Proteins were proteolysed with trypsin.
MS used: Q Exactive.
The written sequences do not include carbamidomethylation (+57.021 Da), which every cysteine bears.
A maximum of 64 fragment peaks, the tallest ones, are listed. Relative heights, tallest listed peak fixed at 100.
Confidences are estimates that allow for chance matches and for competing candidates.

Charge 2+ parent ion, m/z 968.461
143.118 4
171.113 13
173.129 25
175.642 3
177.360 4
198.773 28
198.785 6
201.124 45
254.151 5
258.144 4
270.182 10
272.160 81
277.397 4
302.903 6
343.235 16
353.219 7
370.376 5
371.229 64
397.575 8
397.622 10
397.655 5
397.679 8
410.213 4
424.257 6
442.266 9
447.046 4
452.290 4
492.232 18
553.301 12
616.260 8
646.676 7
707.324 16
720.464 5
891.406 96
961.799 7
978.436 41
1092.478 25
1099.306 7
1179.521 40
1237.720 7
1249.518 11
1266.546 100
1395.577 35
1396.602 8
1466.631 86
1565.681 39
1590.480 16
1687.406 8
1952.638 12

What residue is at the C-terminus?
Lysine (K)

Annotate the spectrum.
492.23 [y(4)] | 707.32 [y(6)] | 891.41 [y(8)] | 978.44 [y(9)] | 1092.48 [y(10)] | 1179.52 [y(11)] | 1266.55 [y(12)] | 1395.58 [y(13)] | 1466.63 [y(14)] | 1565.68 [y(15)] | 201.12 [b(2)] | 272.16 [b(3)] | 371.23 [b(4)] | 258.14 [y(2)-H2O] | 1249.52 [y(12)-NH3] | 254.15 [b(3)-H2O] | 353.22 [b(4)-H2O] | 452.29 [b(5)-H2O] | 173.13 [a(2)] | 343.24 [a(4)] | 143.12 [VA-CO internal] | 171.11 [VA internal] | 270.18 [VAV internal] | 616.26 [PSSQTD internal]

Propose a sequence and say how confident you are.
TVAVVAESSNSPSSQTDEK
Confidence: almost certain